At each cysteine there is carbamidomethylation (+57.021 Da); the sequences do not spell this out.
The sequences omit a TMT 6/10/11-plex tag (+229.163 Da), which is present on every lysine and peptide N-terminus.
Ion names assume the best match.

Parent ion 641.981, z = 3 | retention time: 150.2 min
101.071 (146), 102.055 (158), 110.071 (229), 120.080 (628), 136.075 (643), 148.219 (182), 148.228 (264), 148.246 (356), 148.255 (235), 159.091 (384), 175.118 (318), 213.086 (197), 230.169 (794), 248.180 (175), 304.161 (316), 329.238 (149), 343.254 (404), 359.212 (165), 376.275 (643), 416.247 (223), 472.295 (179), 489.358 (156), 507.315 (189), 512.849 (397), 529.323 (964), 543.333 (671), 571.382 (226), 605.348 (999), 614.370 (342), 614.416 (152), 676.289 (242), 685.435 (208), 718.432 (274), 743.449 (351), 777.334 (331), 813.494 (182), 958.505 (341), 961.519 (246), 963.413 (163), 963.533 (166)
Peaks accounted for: 175.118 = y1 +R | 304.161 = y2 +E | 676.289 = y5 +QED | 777.334 = y6 +T | 963.413 = y7 +W | 343.254 = b1 +I | 605.348 = b3 +FD | 718.432 = b4 +L | 961.519 = b6 +QD | 101.071 = imm(Q) | 102.055 = imm(E) | 120.080 = imm(F) | 159.091 = imm(W) | 230.169 = tag ion
Likeliest peptide: IFDLQDWTQEDER [firm, 99%]
Modifications: only the fixed ones | Calculated mass: 1922.9213 Da | Cleavages seen: 8 of 12 | Protein: Succinate--CoA ligase [ADP-forming] subunit beta, mitochondrial (SUCLA2, A0ABI7ZC75) | Taxon: Felis catus | Order not fixed by the main ion series: F2-D3, Q5-D6, Q9-D11

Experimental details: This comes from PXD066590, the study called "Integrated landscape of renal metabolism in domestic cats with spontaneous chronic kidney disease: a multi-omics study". Biological source: Felis catus. Experimental condition: material: kidney cortex. Protein digestion was performed with trypsin. The instrument used was Orbitrap Fusion Lumos.